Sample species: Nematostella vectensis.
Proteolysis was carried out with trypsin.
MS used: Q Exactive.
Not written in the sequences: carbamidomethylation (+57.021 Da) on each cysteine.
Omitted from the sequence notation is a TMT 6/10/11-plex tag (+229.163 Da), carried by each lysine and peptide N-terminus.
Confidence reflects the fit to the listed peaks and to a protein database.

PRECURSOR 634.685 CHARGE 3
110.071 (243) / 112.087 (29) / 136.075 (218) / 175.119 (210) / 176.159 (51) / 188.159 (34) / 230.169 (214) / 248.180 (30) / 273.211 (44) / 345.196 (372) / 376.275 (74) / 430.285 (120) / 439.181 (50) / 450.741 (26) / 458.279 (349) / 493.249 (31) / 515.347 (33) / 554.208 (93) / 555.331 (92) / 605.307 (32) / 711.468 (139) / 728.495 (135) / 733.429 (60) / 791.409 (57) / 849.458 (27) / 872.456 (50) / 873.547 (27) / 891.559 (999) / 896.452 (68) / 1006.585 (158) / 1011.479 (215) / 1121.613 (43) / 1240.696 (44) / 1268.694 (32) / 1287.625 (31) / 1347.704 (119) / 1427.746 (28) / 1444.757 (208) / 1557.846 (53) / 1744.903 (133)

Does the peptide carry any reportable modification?
None.

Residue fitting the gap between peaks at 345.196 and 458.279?
Gap of 113.083 observed, consistent with residue mass 113.084 for leucine or isoleucine (L/I).

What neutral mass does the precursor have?
Multiplying (m/z − 1.00728) by 3 gives a neutral mass of 1901.033 Da.

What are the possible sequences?
DLPPEDDYPVKR
Estimated probability: 99%
Other contenders: -

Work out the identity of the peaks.
891.559	y5
345.196	b1
458.279	b2
136.075	Y immonium
1011.479	b7
230.169	cleaved tag
175.119	y1
1444.757	y10
1006.585	y6
711.468	y4-NH3
728.495	y4
430.285	a2
1347.704	y9
554.208	internal-PPEDD
555.331	b3
896.452	b6
1557.846	y11
439.181	internal-PPED
1121.613	y7
515.347	y2-NH3
112.087	R-NH3 immonium

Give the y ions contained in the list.
y1, y4, y5, y6, y7, y9, y10 and y11.

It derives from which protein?
G-protein coupled receptors family 1 profile domain-containing protein (NEMVEDRAFT_v1g244873, A7SFC6), residues 451 to 462.